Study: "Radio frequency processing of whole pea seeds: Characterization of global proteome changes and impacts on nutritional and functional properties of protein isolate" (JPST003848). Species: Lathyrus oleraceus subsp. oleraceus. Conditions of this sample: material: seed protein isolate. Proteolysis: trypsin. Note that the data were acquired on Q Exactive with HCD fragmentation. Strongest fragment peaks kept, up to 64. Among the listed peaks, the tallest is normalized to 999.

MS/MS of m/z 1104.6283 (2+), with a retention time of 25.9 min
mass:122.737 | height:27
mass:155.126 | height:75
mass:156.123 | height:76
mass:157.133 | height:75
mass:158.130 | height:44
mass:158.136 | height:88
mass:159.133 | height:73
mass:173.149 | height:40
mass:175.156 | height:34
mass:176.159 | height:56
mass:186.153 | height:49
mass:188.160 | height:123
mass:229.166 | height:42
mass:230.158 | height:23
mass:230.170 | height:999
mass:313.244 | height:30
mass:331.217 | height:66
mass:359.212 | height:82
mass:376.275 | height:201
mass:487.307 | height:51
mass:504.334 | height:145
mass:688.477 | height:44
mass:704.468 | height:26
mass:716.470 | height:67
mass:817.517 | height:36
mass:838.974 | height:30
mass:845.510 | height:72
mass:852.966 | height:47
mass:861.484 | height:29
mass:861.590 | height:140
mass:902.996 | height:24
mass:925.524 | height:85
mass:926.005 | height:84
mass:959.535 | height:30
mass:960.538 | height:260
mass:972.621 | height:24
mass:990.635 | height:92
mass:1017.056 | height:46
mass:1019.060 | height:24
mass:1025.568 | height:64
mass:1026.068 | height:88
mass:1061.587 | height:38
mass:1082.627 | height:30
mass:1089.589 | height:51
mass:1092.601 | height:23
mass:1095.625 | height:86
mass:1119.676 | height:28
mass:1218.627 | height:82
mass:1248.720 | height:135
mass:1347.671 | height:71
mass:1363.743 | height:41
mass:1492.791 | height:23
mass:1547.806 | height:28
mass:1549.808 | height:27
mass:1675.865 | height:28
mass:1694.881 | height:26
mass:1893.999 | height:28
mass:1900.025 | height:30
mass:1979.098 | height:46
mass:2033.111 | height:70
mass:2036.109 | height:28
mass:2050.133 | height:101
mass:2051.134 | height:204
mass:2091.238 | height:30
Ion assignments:
  376.275 y1 +K[+229.1629]
  504.334 y2 +Q
  861.590 y3 +K[+229.1629]
  990.635 y4 +E
  1119.676 y5 +E
  1248.720 y6 +E
  1363.743 y7 +D
  1492.791 y8 +E
  925.524 y9(2+) +K[+229.1629]
  359.212 b1 +[+229.1629]-E
  716.470 b2 +K[+229.1629]
  845.510 b3 +E
  960.538 b4 +D
  1089.589 b5 +E
  1218.627 b6 +E
  1347.671 b7 +E
  852.966 b8(2+) +K[+229.1629]
  487.307 y2-17
  972.621 y4-18
  331.217 a1
  688.477 a2
  817.517 a3
  1061.587 a5
  1095.625 parent-18(2+)
  230.170 whole tag
Call: [+229.1629]-EK[+229.1629]EDEEEK[+229.1629]QK[+229.1629]
Confidence in the match: almost certain
Elemental formula: C84[13C]16H166N18[15N]4O32 | Monoisotopic mass: 2207.2457 Da